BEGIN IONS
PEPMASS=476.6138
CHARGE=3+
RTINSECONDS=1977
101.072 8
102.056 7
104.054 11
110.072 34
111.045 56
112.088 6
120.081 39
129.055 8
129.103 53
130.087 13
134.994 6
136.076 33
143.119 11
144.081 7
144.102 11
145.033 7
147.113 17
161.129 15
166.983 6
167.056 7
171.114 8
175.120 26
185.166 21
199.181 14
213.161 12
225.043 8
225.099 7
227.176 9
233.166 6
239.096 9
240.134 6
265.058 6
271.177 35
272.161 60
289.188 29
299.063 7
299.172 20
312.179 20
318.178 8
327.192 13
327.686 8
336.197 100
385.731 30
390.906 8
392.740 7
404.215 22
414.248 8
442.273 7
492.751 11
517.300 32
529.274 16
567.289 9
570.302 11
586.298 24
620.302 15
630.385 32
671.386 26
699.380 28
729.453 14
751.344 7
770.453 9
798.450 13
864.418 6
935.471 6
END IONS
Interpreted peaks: no ion series assigned
Putative peptide: unassigned
Precursor neutral mass: 1426.820 Da

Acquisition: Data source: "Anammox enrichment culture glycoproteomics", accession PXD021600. The study's record names Candidatus Kuenenia stuttgartensis and Candidatus Brocadia sapporoensis. Sample details: material: enrichment culture biomass. Proteins were cut into peptides with trypsin. Instrument used: Q Exactive. Fragmentation used: HCD.